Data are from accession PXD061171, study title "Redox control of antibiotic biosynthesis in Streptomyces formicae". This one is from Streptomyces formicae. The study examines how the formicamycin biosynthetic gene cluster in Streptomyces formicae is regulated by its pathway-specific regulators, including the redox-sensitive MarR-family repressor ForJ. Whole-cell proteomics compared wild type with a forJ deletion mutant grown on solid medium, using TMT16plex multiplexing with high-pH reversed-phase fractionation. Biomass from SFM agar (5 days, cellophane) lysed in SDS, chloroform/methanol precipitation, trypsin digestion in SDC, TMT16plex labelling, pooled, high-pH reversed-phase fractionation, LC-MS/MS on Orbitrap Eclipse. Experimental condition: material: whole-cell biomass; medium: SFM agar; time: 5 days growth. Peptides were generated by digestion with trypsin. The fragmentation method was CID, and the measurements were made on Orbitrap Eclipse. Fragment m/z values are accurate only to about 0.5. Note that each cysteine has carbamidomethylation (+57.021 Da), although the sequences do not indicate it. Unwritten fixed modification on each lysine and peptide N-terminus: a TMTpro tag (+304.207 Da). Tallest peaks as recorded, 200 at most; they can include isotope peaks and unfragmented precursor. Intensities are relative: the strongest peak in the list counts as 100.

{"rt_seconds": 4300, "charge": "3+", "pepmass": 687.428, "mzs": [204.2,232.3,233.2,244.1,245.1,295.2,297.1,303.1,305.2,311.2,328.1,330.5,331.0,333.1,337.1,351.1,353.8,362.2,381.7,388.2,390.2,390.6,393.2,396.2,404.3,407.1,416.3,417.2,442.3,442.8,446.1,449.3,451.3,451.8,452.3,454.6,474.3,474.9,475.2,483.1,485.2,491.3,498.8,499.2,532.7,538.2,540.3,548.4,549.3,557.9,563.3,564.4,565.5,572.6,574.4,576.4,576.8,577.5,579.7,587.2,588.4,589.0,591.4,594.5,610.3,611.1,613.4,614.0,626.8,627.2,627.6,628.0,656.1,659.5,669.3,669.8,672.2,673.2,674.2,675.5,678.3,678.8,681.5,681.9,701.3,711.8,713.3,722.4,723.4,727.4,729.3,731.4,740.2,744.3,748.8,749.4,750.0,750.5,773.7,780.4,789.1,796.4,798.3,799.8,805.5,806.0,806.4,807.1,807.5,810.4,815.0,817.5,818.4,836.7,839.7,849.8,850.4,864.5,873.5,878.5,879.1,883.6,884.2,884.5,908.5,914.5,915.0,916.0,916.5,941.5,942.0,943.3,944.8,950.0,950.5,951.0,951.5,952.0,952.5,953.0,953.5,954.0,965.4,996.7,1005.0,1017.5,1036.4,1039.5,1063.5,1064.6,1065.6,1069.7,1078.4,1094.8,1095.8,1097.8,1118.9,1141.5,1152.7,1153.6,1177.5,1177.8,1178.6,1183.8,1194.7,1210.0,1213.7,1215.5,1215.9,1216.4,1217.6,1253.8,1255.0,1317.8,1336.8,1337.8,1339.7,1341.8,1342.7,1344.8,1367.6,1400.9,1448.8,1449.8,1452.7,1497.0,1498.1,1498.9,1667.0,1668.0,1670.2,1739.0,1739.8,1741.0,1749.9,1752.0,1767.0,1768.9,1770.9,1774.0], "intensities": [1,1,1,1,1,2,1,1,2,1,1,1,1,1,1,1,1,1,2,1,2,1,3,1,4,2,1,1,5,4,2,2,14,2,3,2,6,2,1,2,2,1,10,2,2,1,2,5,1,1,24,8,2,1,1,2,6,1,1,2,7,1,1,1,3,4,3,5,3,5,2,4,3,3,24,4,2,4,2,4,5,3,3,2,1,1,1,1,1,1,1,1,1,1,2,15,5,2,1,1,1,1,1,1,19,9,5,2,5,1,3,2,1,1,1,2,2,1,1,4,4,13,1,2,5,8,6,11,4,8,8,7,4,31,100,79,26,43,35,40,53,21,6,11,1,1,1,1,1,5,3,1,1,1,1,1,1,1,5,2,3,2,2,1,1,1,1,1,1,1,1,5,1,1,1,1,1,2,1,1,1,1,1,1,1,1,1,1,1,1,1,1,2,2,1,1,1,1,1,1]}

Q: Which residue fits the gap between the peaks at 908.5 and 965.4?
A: The gap comes to 56.9. The residue that fits is glycine (G), residue mass 57.0.

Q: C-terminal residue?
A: Lysine (K).

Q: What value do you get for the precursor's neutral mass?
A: 2059.262 Da, found by subtracting 1.00728 from the m/z and multiplying the difference by 3.

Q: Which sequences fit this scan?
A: GSNPFTGVLKK
Assignment confidence: 99%
Competing matches: none

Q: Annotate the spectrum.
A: 404.3 (b5++) | 442.3 (y2++) | 449.3 (b2) | 451.3 (y1) | 474.3 (b7-H2O++) | 498.8 (y3++) | 548.4 (y4++) | 563.3 (b3) | 564.4 (b3 isotope) | 576.8 (y5++) | 749.4 (y8++) | 805.5 (b10++) | 807.5 (b5) | 883.6 (y2) | 908.5 (b6) | 965.4 (b7) | 996.7 (y3) | 1064.6 (b8) | 1065.6 (b8 isotope) | 1152.7 (y5) | 1153.6 (y5 isotope) | 1177.5 (b9) | 1253.8 (y6) | 1255.0 (y6 isotope)

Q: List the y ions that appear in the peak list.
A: y1, y2, y3, y4, y5, y6 and y8.